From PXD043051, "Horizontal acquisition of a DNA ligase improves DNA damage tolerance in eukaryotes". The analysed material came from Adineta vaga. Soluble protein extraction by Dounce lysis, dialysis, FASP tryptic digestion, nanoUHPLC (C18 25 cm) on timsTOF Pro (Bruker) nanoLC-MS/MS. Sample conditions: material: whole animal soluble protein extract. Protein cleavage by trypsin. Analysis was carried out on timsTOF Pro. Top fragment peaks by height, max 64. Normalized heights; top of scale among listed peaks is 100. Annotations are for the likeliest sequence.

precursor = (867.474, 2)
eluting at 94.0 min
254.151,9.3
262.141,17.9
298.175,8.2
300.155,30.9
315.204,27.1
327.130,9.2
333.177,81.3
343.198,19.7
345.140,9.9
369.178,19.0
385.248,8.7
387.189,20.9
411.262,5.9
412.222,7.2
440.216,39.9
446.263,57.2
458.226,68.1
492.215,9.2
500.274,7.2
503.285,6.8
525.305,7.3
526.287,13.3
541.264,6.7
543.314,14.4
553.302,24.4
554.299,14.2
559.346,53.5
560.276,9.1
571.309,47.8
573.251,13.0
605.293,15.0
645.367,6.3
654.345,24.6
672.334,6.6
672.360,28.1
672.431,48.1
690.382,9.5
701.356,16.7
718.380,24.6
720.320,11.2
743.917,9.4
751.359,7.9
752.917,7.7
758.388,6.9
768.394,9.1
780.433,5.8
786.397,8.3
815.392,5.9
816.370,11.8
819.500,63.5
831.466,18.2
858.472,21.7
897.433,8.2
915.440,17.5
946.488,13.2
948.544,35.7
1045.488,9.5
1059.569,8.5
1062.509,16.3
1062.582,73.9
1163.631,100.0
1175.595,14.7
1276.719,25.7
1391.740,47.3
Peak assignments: none made
Candidates: not identified